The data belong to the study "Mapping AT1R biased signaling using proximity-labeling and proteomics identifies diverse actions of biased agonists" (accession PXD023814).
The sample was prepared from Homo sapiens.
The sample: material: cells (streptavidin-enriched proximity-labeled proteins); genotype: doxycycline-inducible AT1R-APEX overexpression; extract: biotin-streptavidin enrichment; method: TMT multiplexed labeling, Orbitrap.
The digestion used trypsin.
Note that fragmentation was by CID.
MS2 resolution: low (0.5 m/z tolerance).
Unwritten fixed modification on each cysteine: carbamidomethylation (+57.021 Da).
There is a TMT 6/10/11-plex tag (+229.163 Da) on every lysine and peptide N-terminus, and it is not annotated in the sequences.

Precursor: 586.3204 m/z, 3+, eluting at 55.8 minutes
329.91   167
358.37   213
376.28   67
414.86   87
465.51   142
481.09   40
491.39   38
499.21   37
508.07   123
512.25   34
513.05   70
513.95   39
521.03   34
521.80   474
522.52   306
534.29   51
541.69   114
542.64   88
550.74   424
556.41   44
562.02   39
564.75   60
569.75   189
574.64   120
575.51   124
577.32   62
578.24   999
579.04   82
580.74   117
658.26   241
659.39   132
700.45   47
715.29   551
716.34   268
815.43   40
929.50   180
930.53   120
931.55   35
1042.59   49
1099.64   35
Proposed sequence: LIIMDNLGPEQER
Reliability: 0.99
Modifications: only the fixed ones | Molecular formula: C73[13C]4H130N19[15N]O24S | Precursor mass error: +0.1 ppm | Share of listed intensity explained: 52% | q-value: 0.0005 | From protein: Signal-induced proliferation-associated 1-like protein 3 (SIPA1L3, O60292) | Residues: 1517-1529 | Neutral mass: 1755.939 Da | Order taken from the database: L1-M4, P9-R13
Ion assignments:
329.91   167 y5++
358.37   213 y6++
376.28   67 n/a
414.86   87 y7++
465.51   142 b6++
481.09   40 n/a
491.39   38 n/a
499.21   37 n/a
508.07   123 n/a
512.25   34 n/a
513.05   70 n/a
513.95   39 n/a
521.03   34 n/a
521.80   474 b7++
522.52   306 n/a
534.29   51 n/a
541.69   114 n/a
542.64   88 n/a
550.74   424 b8++
556.41   44 n/a
562.02   39 n/a
564.75   60 n/a
569.75   189 n/a
574.64   120 n/a
575.51   124 n/a
577.32   62 n/a
578.24   999 n/a
579.04   82 n/a
580.74   117 n/a
658.26   241 y5
659.39   132 y5 isotope
700.45   47 b4
715.29   551 y6
716.34   268 y6 isotope
815.43   40 b5
929.50   180 b6
930.53   120 b6 isotope
931.55   35 n/a
1042.59   49 b7
1099.64   35 b8